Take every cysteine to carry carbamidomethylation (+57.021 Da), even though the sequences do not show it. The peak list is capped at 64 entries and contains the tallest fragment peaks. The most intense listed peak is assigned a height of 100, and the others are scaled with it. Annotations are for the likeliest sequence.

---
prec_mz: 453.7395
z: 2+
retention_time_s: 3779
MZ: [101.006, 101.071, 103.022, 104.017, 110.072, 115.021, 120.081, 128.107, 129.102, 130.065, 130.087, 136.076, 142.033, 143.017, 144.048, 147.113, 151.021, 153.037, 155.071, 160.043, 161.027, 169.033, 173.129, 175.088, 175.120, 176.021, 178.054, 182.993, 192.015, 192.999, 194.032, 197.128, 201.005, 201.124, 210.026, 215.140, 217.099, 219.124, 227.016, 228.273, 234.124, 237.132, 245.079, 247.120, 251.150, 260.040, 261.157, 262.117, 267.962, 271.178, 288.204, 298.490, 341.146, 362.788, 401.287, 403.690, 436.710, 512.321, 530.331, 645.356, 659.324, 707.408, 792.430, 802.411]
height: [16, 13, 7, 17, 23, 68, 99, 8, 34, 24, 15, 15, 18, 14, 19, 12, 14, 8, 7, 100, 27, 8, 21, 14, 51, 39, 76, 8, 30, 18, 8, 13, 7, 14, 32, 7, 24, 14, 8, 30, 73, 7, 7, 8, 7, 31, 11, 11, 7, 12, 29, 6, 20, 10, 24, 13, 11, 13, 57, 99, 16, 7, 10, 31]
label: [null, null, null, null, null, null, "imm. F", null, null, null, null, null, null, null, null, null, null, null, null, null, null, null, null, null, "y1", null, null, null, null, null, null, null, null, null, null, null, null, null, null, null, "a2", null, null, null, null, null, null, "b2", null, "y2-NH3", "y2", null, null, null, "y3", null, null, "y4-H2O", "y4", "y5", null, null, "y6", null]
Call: NFDEIIR, 0.99
Share of listed intensity explained: 32%; Precursor neutral mass: 905.464 Da; Order not fixed by the main ion series: none

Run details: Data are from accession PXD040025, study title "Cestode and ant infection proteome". Sample origin: Temnothorax nylanderi. Protease for the digest: trypsin. Data were collected with HCD fragmentation on Q Exactive HF.